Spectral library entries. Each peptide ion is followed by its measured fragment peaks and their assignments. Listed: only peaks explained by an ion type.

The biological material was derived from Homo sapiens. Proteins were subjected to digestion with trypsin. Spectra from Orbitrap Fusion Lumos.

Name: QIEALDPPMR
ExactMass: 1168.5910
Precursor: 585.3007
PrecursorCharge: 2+
mz: [158.092, 175.117, 201.085, 201.123, 214.154, 224.138, 225.122, 229.118, 242.149, 300.153, 326.171, 353.184, 354.165, 425.202, 482.254, 483.238, 500.264, 576.299, 615.292, 652.328, 728.372, 799.403, 910.434, 911.438, 928.453]
ab: [3, 14, 5, 6, 15, 7, 7, 4, 4, 2, 6, 3, 11, 7, 3, 4, 100, 9, 8, 12, 3, 7, 2, 3, 25]
annotation: ["y1-17", "y1", "internal EA", "internal LD-28", "a2", "b2-18", "b2-17", "internal LD", "b2", "internal ALD", "internal LDP", "b3-18", "b3-17", "b4-17", "y4-18", "y4-17", "y4", "precursor-18^2", "y5", "b6-18", "y6", "y7", "y8-18", "y8-17", "y8"]
Match confidence: secure